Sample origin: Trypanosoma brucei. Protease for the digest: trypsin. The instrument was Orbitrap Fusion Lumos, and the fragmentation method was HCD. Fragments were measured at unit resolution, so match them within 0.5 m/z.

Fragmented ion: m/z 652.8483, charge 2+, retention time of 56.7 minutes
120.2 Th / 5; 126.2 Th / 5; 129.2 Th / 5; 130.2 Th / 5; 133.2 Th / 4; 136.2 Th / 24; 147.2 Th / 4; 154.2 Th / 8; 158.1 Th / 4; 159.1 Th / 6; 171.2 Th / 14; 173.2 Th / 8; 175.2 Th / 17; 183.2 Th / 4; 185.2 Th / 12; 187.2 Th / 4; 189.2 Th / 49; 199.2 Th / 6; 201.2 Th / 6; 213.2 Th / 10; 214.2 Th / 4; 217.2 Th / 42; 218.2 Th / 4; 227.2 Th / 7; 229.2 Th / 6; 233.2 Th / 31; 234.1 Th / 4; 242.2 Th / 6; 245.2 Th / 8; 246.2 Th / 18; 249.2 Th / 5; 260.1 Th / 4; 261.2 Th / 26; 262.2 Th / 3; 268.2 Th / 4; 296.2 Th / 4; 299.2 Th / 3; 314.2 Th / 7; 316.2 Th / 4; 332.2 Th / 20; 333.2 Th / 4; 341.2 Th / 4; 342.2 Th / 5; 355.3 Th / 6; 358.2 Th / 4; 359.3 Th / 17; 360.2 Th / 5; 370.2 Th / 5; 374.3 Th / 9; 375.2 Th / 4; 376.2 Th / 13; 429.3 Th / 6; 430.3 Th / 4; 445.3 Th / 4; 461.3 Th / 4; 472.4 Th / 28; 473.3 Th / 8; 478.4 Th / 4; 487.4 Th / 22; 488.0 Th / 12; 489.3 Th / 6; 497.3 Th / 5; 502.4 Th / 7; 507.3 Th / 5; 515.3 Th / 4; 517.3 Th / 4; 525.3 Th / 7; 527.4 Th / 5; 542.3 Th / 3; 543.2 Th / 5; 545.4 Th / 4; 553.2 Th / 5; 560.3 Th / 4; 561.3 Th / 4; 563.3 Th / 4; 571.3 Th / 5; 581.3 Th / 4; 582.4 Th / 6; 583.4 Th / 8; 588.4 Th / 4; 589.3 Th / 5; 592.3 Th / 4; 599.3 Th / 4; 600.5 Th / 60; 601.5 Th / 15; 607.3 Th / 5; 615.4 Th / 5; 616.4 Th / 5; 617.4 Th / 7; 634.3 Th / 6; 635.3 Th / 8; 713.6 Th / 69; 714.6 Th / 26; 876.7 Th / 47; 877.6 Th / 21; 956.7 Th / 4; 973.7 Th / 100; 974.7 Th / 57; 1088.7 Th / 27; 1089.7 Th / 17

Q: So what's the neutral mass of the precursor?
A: M = (m/z − 1.00728) × 2 = 1303.682 Da.

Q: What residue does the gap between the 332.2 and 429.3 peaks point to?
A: Spacing 97.1 -> proline (P), residue mass 97.1.

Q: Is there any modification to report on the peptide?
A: Nope.

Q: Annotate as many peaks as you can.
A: 136.2: immonium Y; 175.2: y1; 189.2: a2; 199.2: b2-H2O; 217.2: b2; 229.2: y2-NH3; 246.2: y2; 314.2: b3-H2O; 332.2: b3; 359.3: y3; 360.2: y3 iso1; 429.3: b4; 472.4: y4; 473.3: y4 iso1; 487.4: y8++; 583.4: y5-NH3; 592.3: b5; 600.5: y5; 601.5: y5 iso1; 713.6: y6; 714.6: y6 iso1; 876.7: y7; 877.6: y7 iso1; 956.7: y8-NH3; 973.7: y8; 974.7: y8 iso1; 1088.7: y9; 1089.7: y9 iso1

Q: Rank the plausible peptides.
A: SEDPYLQLLAR, firm

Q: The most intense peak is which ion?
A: For m/z 973.7, the assignment is y8: the last 8 residues (PYLQLLAR), charge 1+.